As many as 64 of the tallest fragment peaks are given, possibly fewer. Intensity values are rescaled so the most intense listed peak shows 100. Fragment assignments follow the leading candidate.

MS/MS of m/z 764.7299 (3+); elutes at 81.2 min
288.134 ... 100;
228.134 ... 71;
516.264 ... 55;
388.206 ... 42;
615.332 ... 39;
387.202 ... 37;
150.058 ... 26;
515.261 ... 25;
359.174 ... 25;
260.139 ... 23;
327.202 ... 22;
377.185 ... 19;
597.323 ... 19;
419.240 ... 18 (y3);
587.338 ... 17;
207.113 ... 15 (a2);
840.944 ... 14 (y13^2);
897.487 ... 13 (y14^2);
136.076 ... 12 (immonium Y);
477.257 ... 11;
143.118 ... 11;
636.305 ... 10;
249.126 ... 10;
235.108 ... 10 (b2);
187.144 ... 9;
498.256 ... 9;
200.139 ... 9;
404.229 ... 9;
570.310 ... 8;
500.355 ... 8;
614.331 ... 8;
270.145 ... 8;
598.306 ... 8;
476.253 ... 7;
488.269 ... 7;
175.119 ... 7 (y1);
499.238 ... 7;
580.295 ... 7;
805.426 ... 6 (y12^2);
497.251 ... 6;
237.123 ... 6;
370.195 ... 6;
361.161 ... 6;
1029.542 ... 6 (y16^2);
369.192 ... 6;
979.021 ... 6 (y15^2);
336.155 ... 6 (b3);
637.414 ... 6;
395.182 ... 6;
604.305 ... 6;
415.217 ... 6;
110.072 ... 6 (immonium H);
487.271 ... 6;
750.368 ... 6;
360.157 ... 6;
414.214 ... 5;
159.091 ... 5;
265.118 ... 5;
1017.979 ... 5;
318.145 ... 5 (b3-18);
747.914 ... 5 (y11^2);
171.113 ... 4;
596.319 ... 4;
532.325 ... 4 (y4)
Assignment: AYTYLADVQEHK(gg)QVIPFR
ID confidence: 90%
Next best: nothing close
Molecular formula: C105H158N28O30; Monoisotopic mass: 2291.1699 Da; Intensity explained: 15%; Bond coverage: 9 of 17; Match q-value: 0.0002; Protein match: 60s ribosomal protein l17 l23 (A0A0F7SFQ5); Position in protein: 277-294; Neutral mass: 2291.168 Da; Stretches of unproven order: A1-Y2, V8-V14, P16-F17

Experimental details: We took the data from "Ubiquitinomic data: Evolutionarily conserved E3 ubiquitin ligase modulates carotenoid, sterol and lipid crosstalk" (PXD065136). Biological source: Phaffia rhodozyma. The proteins underwent trypsin digestion. Precursors were fragmented using HCD; instrument: Q Exactive HF-X.